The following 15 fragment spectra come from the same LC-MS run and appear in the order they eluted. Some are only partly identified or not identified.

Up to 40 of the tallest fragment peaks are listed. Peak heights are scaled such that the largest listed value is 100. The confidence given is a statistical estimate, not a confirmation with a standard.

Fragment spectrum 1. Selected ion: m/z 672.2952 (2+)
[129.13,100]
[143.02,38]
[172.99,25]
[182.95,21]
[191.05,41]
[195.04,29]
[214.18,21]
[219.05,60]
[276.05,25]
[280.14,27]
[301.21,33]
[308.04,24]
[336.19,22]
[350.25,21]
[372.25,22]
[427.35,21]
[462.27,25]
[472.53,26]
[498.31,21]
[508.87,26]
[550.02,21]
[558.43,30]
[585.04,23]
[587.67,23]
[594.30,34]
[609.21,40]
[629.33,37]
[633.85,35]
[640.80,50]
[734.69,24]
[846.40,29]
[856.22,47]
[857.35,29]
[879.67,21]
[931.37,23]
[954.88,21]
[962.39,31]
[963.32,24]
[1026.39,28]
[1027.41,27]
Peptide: no peptide assigned

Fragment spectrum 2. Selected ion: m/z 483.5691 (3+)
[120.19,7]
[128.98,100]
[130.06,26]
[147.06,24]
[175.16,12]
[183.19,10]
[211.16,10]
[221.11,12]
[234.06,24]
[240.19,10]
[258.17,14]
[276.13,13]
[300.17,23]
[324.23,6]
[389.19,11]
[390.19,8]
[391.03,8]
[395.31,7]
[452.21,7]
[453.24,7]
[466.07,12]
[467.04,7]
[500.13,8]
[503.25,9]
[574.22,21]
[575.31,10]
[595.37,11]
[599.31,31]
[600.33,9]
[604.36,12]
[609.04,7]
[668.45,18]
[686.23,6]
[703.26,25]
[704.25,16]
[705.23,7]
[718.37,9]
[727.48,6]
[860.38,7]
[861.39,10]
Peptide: EEQEVMAGIQITT, 45%; or IQFKQDDGTGPDK, 5%; or something unlisted, 50%
More than one sequence is compatible with the scan.
Marked peaks (best match): y1+ = 120.19, y2+ = 221.11, y7+ = 703.26

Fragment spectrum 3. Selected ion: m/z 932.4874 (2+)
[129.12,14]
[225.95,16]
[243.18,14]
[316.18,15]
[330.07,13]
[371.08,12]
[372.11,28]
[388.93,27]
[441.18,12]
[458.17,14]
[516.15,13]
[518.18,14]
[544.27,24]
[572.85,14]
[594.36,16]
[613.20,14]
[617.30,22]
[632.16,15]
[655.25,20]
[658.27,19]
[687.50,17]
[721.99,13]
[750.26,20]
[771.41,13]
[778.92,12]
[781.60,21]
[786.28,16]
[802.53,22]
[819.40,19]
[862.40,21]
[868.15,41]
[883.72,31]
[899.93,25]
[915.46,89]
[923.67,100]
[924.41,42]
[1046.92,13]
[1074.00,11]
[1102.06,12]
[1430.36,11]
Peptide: no reliable match

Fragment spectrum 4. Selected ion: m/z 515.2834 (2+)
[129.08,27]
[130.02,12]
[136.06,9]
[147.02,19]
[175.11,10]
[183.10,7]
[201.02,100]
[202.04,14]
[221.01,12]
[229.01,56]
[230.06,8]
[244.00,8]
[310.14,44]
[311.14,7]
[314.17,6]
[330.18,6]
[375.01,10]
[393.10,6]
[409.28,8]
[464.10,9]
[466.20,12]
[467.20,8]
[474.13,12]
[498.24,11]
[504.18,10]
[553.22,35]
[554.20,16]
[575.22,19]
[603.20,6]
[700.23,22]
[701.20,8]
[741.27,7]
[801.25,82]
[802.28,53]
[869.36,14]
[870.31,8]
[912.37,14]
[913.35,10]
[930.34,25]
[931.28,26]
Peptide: no peptide assigned

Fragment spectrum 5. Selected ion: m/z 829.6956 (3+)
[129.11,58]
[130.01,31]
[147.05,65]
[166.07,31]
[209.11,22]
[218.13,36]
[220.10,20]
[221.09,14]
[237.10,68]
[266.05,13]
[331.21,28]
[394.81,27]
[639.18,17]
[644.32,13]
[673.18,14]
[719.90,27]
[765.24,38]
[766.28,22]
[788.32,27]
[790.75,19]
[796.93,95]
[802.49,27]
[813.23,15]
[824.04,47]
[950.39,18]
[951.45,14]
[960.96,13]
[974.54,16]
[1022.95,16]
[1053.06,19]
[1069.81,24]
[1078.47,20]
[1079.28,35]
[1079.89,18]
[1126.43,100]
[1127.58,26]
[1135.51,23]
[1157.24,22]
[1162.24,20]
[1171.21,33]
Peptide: MSCLMVERCGEISFDNPDQNAK, 25%; or something unlisted, 75%
Marked peaks: y1-H2O+ = 129.11, y1+ = 147.05, y2+ = 218.13, parent-H2O+++ = 824.04, b8+ = 950.39, b8+ 13C = 951.45, b19++ = 1078.47, y10+ or b20++ = 1135.51, b21-H2O++ = 1162.24, b21++ = 1171.21

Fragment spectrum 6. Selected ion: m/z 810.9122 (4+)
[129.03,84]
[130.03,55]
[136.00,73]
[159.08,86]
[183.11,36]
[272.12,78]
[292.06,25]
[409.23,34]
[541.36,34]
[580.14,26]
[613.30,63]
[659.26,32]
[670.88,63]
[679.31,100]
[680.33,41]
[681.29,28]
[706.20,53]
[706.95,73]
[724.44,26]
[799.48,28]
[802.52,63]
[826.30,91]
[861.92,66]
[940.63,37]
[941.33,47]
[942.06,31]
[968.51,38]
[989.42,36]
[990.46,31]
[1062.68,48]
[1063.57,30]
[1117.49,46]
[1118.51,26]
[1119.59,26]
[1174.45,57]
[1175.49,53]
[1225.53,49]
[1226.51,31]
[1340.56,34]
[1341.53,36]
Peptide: no reliable match

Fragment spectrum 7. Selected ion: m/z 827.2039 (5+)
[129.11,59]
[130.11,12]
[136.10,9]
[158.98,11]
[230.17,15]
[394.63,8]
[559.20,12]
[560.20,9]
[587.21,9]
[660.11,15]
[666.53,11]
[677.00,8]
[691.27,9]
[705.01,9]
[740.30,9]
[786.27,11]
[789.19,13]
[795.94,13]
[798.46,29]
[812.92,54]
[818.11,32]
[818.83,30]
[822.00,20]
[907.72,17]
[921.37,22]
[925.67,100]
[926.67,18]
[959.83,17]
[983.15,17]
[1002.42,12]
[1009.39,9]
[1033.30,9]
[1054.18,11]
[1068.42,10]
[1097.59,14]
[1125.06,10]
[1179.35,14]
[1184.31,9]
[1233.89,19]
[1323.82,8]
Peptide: unidentified

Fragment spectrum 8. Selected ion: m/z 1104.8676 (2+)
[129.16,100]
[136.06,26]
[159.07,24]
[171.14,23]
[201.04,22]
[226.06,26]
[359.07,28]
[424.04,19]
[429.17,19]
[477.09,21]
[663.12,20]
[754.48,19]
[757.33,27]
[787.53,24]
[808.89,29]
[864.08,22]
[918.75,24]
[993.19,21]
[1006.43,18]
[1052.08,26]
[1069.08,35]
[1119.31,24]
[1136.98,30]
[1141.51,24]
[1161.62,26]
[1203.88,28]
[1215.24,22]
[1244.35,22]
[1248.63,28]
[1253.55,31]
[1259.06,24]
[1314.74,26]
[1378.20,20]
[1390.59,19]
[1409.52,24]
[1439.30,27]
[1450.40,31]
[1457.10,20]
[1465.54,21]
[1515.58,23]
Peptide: no reliable match

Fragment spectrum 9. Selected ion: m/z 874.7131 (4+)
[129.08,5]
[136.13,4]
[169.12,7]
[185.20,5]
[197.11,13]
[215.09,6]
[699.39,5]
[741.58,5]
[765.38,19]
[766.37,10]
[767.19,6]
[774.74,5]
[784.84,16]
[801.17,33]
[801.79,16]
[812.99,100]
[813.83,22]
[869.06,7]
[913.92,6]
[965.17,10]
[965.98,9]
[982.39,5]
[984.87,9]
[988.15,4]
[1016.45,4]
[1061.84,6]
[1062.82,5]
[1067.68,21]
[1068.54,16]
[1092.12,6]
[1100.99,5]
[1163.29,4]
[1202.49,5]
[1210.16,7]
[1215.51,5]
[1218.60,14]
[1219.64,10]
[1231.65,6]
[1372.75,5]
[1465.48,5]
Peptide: unknown

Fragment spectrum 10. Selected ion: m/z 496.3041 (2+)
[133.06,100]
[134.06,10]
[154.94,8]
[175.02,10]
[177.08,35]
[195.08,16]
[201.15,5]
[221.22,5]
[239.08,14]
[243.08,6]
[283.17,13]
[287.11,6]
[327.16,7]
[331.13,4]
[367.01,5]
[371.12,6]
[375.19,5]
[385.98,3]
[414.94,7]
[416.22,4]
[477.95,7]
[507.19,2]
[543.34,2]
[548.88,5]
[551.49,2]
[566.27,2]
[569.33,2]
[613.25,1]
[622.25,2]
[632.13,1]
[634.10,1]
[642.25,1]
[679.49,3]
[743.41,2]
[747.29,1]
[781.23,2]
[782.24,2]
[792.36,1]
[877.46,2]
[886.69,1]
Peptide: not identified

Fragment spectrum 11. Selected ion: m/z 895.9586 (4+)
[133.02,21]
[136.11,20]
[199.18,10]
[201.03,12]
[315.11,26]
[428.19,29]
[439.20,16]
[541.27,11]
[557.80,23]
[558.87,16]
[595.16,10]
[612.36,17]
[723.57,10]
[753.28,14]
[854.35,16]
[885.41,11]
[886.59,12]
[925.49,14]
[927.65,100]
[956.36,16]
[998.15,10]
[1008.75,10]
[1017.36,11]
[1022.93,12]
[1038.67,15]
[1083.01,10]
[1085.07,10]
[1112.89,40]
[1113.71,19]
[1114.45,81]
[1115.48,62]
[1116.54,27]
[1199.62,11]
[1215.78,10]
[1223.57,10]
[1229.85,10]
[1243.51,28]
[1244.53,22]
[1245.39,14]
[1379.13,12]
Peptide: unknown

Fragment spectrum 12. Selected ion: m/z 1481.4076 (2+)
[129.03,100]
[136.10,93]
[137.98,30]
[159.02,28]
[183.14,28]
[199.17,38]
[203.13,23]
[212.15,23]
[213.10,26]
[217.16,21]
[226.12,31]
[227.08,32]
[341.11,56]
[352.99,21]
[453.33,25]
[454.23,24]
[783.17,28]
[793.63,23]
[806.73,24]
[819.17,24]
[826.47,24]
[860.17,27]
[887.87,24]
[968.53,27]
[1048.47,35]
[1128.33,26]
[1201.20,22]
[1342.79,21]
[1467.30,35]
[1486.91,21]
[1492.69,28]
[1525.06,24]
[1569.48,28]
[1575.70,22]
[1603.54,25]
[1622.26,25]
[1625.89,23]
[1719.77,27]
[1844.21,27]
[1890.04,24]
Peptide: unidentified

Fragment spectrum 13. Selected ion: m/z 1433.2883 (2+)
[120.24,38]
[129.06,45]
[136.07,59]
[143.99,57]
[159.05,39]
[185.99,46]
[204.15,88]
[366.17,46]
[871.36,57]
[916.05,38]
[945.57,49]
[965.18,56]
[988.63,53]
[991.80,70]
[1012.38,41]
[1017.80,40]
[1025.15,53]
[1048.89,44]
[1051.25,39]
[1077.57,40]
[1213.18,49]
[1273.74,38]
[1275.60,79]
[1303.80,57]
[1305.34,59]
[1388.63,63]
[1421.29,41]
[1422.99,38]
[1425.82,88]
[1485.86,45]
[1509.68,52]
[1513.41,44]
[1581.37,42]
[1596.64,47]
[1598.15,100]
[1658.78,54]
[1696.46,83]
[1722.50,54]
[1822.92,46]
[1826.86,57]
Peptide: unknown

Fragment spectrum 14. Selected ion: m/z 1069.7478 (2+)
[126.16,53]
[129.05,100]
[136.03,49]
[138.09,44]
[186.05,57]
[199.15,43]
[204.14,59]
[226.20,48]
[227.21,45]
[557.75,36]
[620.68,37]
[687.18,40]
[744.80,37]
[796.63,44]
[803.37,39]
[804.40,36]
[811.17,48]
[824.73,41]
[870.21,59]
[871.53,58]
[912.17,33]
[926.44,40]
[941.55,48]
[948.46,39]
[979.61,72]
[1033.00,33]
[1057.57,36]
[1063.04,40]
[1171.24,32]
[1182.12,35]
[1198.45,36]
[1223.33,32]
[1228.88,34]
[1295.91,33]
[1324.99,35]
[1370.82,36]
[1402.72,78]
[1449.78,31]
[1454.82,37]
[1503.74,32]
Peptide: not identified

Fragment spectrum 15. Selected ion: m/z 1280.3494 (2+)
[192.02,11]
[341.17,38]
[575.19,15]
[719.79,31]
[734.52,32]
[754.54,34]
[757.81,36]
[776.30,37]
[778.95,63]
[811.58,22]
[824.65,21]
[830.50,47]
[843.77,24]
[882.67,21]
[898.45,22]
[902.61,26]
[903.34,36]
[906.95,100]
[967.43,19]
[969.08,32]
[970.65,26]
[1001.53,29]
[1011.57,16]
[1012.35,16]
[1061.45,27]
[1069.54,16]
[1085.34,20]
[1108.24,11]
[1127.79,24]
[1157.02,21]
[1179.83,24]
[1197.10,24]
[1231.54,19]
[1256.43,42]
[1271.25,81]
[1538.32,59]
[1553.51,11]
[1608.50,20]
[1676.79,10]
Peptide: none found

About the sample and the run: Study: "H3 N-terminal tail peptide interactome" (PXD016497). The sample is from Xenopus laevis. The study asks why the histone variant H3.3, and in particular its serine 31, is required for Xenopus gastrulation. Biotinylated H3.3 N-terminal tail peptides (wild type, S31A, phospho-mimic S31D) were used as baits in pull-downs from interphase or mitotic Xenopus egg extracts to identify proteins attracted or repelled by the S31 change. Digestion of the proteins employed trypsin. Instrument: Orbitrap Fusion; fragmentation: HCD. MS2 resolution: low (0.5 m/z tolerance).